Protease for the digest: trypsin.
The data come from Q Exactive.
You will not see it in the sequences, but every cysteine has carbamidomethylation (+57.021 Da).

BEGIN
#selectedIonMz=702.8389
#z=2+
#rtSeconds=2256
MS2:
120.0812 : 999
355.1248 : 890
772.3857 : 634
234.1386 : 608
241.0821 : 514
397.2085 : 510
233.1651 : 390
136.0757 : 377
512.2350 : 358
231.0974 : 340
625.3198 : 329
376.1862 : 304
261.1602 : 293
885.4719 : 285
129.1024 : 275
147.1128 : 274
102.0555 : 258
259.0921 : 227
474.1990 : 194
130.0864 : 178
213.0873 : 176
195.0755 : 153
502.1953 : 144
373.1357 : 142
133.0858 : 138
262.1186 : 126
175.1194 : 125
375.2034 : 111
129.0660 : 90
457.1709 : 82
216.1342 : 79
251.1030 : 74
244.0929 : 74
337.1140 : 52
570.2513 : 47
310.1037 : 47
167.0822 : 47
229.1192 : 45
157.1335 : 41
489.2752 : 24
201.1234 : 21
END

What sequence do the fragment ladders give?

Given a precursor m/z of 702.8389 and a charge of 2+, the neutral mass equals 1403.663 Da.

y ladder as read from the C-terminus, with water plus a proton (19.018) as the base:
y1 147.1128: +128.0950 = K
y3 397.2085: +250.0957 = a gap (could be S + Y, in either order)
y4 512.2350: +115.0265 = D
y5 625.3198: +113.0848 = L/I
y6 772.3857: +147.0659 = F
y7 885.4719: +113.0862 = L/I
Difference between MH+ and the last y ion: 519.20 = a gap, left open

b ladder from the N-terminus, baseline proton = 1.007:
b2 259.0921: +258.0848 = tentatively E + E
b3 373.1357: +114.0436 = N

From b 373.1357, y 885.4719 and the neutral mass: 147.07 = F

Combined: [258.0848]NFLFLD[250.0957]K. These steps give only the mass of each gap. Each L may be isoleucine.

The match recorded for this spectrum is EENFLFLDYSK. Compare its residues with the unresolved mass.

EE accounts for the 258.0848 gap (calc. 258.085).
YS accounts for the 250.0957 gap (calc. 250.095).
Calculated mass 1403.661 Da; observed 1403.663 Da.

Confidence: 99%
Labelled peaks: Imm-F at 120.0812 | b3-H2O at 355.1248 | y6 at 772.3857 | b2-H2O at 241.0821 | y3 at 397.2085 | int. FL-CO at 233.1651 | Imm-Y at 136.0757 | y4 at 512.2350 | a2 at 231.0974 | y5 at 625.3198 | int. FLD at 376.1862 | int. FL at 261.1602 | y7 at 885.4719 | y1-H2O at 129.1024 | y1 at 147.1128 | a1 at 102.0555 | b2 at 259.0921 | y1-NH3 at 130.0864 | b4-H2O at 502.1953 | b3 at 373.1357 | int. NF at 262.1186 | int. NFL at 375.2034 | y2-H2O at 216.1342 | int. YS at 251.1030 | int. EN at 244.0929 | int. LD at 229.1192 | int. LD-CO at 201.1234